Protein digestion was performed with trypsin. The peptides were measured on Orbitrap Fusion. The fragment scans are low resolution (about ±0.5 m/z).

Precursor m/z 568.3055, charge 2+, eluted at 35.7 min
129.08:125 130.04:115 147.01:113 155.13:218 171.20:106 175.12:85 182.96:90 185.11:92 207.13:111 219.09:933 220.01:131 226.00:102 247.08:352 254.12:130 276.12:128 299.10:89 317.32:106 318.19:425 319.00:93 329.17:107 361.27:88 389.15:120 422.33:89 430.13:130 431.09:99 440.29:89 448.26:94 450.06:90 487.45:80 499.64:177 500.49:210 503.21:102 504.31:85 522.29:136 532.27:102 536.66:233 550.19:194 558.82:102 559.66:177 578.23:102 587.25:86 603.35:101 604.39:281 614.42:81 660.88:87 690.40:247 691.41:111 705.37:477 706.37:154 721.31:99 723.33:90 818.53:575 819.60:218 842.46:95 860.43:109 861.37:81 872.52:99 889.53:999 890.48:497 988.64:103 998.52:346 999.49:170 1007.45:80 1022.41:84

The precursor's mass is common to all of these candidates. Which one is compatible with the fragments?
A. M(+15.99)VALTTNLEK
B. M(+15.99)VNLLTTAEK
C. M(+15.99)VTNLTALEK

Chosen: A (M(+15.99)VALTTNLEK).

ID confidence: secure
Fragment annotation: y8 889.53, a2 219.09, y7 818.53, y8 13C 890.48, y6 705.37, b3 318.19, b2 247.08, y5 604.39, y7 13C 819.60, y6 13C 706.37, y2 276.12, y1-H2O 129.08, y3 389.15, y1 147.01, b8 860.43, y9 988.64, y4 503.21, b5 532.27, y8-NH3 872.52, b8-H2O 842.46